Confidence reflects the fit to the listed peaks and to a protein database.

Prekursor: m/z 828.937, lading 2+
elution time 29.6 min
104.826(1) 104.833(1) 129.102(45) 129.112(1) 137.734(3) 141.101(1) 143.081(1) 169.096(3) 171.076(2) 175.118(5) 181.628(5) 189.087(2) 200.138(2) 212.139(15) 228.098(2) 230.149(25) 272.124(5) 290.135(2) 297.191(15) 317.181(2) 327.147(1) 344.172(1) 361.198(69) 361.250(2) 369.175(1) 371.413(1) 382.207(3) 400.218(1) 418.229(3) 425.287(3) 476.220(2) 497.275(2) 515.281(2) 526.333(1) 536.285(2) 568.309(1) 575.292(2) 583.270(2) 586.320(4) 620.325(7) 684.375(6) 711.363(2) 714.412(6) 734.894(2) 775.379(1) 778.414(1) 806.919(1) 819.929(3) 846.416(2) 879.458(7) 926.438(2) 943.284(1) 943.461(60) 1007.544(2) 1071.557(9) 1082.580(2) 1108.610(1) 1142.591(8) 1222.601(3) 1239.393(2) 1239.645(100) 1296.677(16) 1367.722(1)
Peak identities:
* 175.118 = y1 +R
* 361.198 = y2 +W
* 476.220 = y3 +D
* 575.292 = y4 +V
* 775.379 = y6 +AE
* 846.416 = y7 +A
* 943.461 = y8 +P
* 1071.557 = y9 +K
* 536.285 = y9++
* 1142.591 = y10 +A
* 1239.645 = y11 +P
* 620.325 = y11++
* 684.375 = y12++ +K
* 734.894 = y13++ +T
* 778.414 = y14++ +S
* 189.087 = b2 +TS
* 290.135 = b3 +T
* 418.229 = b4 +K
* 515.281 = b5 +P
* 586.320 = b6 +A
* 714.412 = b7 +K
* 1082.580 = b11
* 1296.677 = b13 +VD
* 344.172 = y2-NH3
* 926.438 = y8-NH3
* 171.076 = b2-H2O
* 272.124 = b3-H2O
* 400.218 = b4-H2O
* 497.275 = b5-H2O
* 568.309 = b6-H2O
* 819.929 = precursor-H2O++
* 141.101 = internal PA-CO
* 143.081 = internal AA
* 169.096 = internal PA
* 200.138 = internal AK
* 212.139 = internal TK-H2O
* 230.149 = internal TK
* 297.191 = internal KPA
* 317.181 = internal STK
* 369.175 = internal PAAE
* 425.287 = internal KPAK
* 583.270 = internal PAAEVD
* 129.112 = Imm-R
Ranking:
#1 TSTKPAKPAAEVDWR	very strong, 99%
Modified residues: none
Formula: C73H117N21O23
Cleavages seen: 13 of 14
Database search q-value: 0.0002
Protein: Rhodanese-like domain-containing protein 14, chloroplastic (At4g27700, Q94A65)
Location: 49-63
Observed mass: 1655.859 Da
Specificity: one end was not made by the enzyme

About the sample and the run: The biological source of the sample is Arabidopsis thaliana. Sample details: genotype: DCS2 overexpression (YFP tag); treatment: immunoprecipitation bait DCS2 (YFP tag). Proteins were digested with trypsin. Note that the data were acquired on Orbitrap Fusion with HCD fragmentation.